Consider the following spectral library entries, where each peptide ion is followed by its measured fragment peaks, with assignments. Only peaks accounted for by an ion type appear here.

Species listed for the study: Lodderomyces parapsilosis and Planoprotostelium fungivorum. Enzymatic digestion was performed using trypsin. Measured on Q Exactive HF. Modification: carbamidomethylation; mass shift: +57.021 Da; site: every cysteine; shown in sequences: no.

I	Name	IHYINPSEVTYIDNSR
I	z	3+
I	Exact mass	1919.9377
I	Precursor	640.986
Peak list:
(136.08, 87) (Imm-Y)
(173.13, 28) (int. VT-CO)
(175.12, 62) (y1)
(201.12, 25) (int. VT)
(251.15, 87) (b2)
(376.19, 94) (y3)
(414.21, 96) (b3)
(491.22, 66) (y4)
(527.30, 17) (b4)
(604.31, 100) (y5)
(749.35, 28) (y6-H2O)
(767.37, 88) (y6)
(868.41, 92) (y7)
Match probability: 0.99

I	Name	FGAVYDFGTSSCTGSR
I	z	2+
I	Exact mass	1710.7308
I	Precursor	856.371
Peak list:
(120.08, 46) (Imm-F)
(136.08, 62) (Imm-Y)
(158.09, 9) (y1-NH3)
(175.12, 13) (y1)
(177.10, 15) (a2)
(205.10, 100) (b2)
(228.13, 13) (int. GAV)
(276.13, 96) (b3)
(347.21, 21) (a4)
(375.20, 7) (b4)
(667.29, 11) (y6)
(754.31, 12) (y7)
(912.39, 38) (y9)
(1059.45, 41) (y10)
(1174.47, 22) (y11)
(1337.54, 26) (y12)
Match probability: 0.99

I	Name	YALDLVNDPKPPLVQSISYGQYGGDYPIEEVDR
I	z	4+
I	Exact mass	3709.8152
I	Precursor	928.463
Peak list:
(136.08, 100) (Imm-Y)
(158.09, 3) (y1-NH3)
(175.12, 27) (y1)
(183.15, 14) (int. PL-CO)
(185.16, 5) (int. LV-CO)
(186.09, 6) (int. GQ)
(187.11, 6) (int. VD-CO)
(201.12, 6) (int. SI)
(207.11, 17) (a2)
(211.14, 7) (int. PL)
(213.16, 3) (int. LV)
(215.10, 9) (int. VD)
(221.09, 7) (int. YG)
(223.11, 10) (int. SY-CO)
(226.15, 14) (int. PK)
(229.12, 9) (int. LD)
(230.08, 6) (int. ND)
(235.11, 22) (b2)
(251.10, 6) (int. SY)
(278.11, 4) (int. YGG)
(290.15, 3) (y2)
(308.20, 9) (int. PPL)
(328.19, 28) (int. DLV)
(342.20, 5) (int. LDL)
(348.19, 3) (b3)
(349.15, 6) (int. YGQ)
(389.21, 10) (y3)
(393.14, 11) (int. YGGD)
(407.27, 6) (int. PPLV)
(413.24, 3) (int. ALDL)
(429.22, 6) (y7^2)
(436.18, 3) (int. SYGQ)
(436.29, 3) (int. KPPL)
(463.22, 19) (b4)
(469.23, 6) (int. PIEE)
(518.26, 12) (y4)
(535.32, 6) (int. PPLVQ)
(548.31, 5) (a5)
(576.30, 8) (b5)
(632.41, 5) (int. PKPPLV)
(647.29, 18) (y5)
(675.37, 5) (b6)
(772.38, 3) (b7-NH3)
(857.44, 61) (y7)
(904.43, 6) (b8)
(1020.50, 25) (y8)
(1135.52, 5) (y9)
(1192.55, 8) (y10)
(1249.57, 21) (y11)
(1395.68, 7) (y25-NH3^2)
(1412.64, 6) (y12)
Match probability: 0.99

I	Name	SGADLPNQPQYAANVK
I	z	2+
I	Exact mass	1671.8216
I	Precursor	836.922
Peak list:
(129.10, 13) (y1-H2O)
(130.09, 12) (y1-NH3)
(136.08, 37) (Imm-Y)
(145.06, 51) (b2)
(147.11, 22) (y1)
(198.09, 9) (b3-H2O)
(216.10, 45) (b3)
(244.09, 20) (int. GAD)
(246.18, 12) (y2)
(313.11, 26) (b4-H2O)
(331.12, 100) (b4)
(340.16, 59) (int. PNQ)
(360.23, 16) (y3)
(389.18, 26) (int. PQY)
(416.21, 33) (a5)
(426.20, 21) (b5-H2O)
(431.26, 27) (y4)
(444.21, 17) (b5)
(502.30, 28) (y5)
(531.25, 14) (int. PQYAA)
(645.30, 13) (int. PQYAAN)
(665.36, 28) (y6)
(873.45, 10) (y8-NH3)
(890.47, 95) (y8)
(1229.61, 28) (y11)
Match probability: 0.99